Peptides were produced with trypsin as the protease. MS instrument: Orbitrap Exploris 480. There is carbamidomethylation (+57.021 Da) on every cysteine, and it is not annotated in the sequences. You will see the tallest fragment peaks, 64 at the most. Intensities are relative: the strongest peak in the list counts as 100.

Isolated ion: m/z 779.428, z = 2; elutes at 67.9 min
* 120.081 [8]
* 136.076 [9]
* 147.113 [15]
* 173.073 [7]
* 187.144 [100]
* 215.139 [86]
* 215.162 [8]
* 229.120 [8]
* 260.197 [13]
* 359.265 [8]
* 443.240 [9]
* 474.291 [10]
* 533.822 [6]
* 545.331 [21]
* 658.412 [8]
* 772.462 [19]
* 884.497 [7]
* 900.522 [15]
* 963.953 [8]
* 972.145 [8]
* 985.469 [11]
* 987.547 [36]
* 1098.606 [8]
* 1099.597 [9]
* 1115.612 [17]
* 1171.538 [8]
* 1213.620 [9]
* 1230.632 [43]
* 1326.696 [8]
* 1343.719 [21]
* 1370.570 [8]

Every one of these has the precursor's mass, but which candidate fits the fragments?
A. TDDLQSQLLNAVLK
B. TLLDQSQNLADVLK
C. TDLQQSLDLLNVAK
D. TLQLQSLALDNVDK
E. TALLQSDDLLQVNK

Choice B, TLLDQSQNLADVLK. How many b and y ions does each candidate match? 3 for A, 13 for B, 2 for C, 3 for D and 1 for E.

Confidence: 99%
Peak assignments: 147.113 = y1+, 187.144 = a2+, 215.139 = b2+, 229.120 = int. LD, 260.197 = y2+, 359.265 = y3+, 474.291 = y4+, 545.331 = y5+, 658.412 = y6+, 772.462 = y7+, 900.522 = y8+, 987.547 = y9+, 1115.612 = y10+, 1213.620 = y11-NH3+, 1230.632 = y11+, 1326.696 = y12-NH3+, 1343.719 = y12+